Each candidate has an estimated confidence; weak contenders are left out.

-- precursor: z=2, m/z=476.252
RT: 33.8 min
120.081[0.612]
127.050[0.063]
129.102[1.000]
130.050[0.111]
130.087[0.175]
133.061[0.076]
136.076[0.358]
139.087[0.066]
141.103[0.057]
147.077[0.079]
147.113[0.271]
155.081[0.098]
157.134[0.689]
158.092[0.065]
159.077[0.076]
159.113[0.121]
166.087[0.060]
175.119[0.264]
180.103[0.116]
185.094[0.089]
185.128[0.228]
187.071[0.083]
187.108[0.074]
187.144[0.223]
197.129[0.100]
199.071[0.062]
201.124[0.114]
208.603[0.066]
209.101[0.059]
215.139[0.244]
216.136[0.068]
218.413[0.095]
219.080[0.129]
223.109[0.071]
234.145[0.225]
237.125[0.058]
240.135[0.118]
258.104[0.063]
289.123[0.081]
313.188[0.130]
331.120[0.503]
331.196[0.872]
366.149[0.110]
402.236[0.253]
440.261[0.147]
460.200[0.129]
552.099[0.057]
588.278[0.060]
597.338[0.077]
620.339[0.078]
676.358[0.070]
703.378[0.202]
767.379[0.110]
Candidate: AIM[+15.9949]AFAPSK [99%]
Modifications: oxidation on M3
Chemical formula: C43H70N10O12S
Calculated mass: 950.4895 Da
Cleavages seen: 6 of 8
Observed mass: 950.489 Da
Cleavage: one end was not made by the enzyme
Ions assigned:
120.081[0.612] immonium F
127.050[0.063] unassigned
129.102[1.000] y(1)-18
130.050[0.111] unassigned
130.087[0.175] y(1)-17
133.061[0.076] unassigned
136.076[0.358] unassigned
139.087[0.066] unassigned
141.103[0.057] unassigned
147.077[0.079] unassigned
147.113[0.271] y(1)
155.081[0.098] unassigned
157.134[0.689] a(2)
158.092[0.065] unassigned
159.077[0.076] unassigned
159.113[0.121] unassigned
166.087[0.060] unassigned
175.119[0.264] unassigned
180.103[0.116] unassigned
185.094[0.089] unassigned
185.128[0.228] b(2)
187.071[0.083] unassigned
187.108[0.074] unassigned
187.144[0.223] unassigned
197.129[0.100] unassigned
199.071[0.062] unassigned
201.124[0.114] unassigned
208.603[0.066] unassigned
209.101[0.059] unassigned
215.139[0.244] unassigned
216.136[0.068] y(2)-18
218.413[0.095] unassigned
219.080[0.129] unassigned
223.109[0.071] unassigned
234.145[0.225] y(2)
237.125[0.058] unassigned
240.135[0.118] unassigned
258.104[0.063] unassigned
289.123[0.081] unassigned
313.188[0.130] y(3)-18
331.120[0.503] unassigned
331.196[0.872] y(3)
366.149[0.110] int. M[+15.9949]AF
402.236[0.253] y(4)
440.261[0.147] unassigned
460.200[0.129] unassigned
552.099[0.057] unassigned
588.278[0.060] unassigned
597.338[0.077] unassigned
620.339[0.078] y(6)
676.358[0.070] unassigned
703.378[0.202] y(7)-64
767.379[0.110] y(7)

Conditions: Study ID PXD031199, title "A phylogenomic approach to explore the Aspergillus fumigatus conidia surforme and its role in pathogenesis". Sample details: material: conidial surface peptides (trypsin shaving); medium: potato dextrose agar. Protease: trypsin. The measurements were made on Q Exactive HF.